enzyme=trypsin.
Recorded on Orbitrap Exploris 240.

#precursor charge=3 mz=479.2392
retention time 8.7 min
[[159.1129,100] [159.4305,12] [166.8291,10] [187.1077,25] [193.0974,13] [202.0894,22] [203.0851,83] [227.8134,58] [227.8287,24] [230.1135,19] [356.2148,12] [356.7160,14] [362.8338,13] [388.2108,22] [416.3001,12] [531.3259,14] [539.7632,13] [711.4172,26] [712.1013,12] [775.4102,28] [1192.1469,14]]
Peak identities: 416.3001 y(3); 531.3259 y(4); 775.4102 y(6); 388.2108 y(6)++; 187.1077 b(2); 711.4172 y(6)-CH4SO; 159.1129 a(2); 230.1135 TAG internal
Leading candidate: SVTAGMNPM[Oxidation]DLKR
Chance of being right: 90%
Next best: none
PTMs: oxidation on M9
Elemental formula: C58H102N18O20S2
Mass error: -0.1 ppm
Matched intensity: 45%
Backbone bonds with an ion: 4 of 12
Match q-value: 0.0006
Measured neutral mass: 1434.696 Da
Order not fixed by the main ion series: S1-V2, T3-N7, P8-M9, L11-R13